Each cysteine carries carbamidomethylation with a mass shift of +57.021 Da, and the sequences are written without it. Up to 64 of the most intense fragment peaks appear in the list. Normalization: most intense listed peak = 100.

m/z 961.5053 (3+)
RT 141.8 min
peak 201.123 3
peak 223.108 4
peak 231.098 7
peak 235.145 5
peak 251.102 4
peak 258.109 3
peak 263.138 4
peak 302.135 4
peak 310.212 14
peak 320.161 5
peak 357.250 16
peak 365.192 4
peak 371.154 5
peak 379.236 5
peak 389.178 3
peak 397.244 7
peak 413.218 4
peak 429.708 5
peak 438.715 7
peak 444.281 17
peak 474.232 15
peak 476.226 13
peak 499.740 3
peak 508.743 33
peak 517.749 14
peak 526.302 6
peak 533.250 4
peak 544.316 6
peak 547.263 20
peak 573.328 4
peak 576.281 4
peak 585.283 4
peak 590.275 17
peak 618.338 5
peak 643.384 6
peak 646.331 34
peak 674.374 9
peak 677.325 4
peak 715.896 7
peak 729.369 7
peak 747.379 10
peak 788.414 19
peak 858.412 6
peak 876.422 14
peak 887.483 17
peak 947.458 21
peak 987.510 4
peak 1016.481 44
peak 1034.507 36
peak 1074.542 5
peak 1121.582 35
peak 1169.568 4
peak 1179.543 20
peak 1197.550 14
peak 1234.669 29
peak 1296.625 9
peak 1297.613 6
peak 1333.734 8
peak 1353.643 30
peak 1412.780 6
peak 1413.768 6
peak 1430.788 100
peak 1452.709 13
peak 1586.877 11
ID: ID[-18.0106]HQAVTEASYVGVPVISFVNTESPLK, probability 0.85; alternatively none of these, probability 0.15
Molecular formula: C131H204N32O41; Mass error: +2.7 ppm; Backbone bonds with an ion: 20 of 26; Protein: Small ribosomal subunit protein uS2 (rps-0, P46769); Species: Caenorhabditis elegans
Fragment annotation:
201.123,internal VT
223.108,internal SY-CO
231.098,internal TE
235.145,internal YV-CO
251.102,internal SY
263.138,internal YV
302.135,internal TEA
310.212,internal PVI
320.161,internal YVG
357.250,y3
397.244,internal PVIS
429.708,b8-H2O^2
438.715,b8^2
444.281,y4
474.232,b9^2
476.226,b4
508.743,b10-H2O^2
517.749,b10^2
544.316,internal PVISF
547.263,b5
573.328,y5
590.275,b11-H2O^2
618.338,a6
643.384,internal PVISFV
646.331,b6
674.374,y6
677.325,b13^2
715.896,y13^2
729.369,b7-H2O
747.379,b7
788.414,y7
858.412,b8-H2O
876.422,b8
887.483,y8
947.458,b9
1016.481,b10-H2O
1121.582,y10
1179.543,b11-H2O
1197.550,b11
1234.669,y11
1296.625,b12
1333.734,y12
1353.643,b13
1412.780,y13-H2O
1413.768,y13-NH3
1430.788,y13
1452.709,b14
1586.877,y15

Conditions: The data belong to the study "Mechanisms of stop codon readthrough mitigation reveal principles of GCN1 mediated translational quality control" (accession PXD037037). Species listed for the study: Caenorhabditis elegans and Homo sapiens. The enzyme used for digestion was trypsin. Measured on Q Exactive HF (HCD).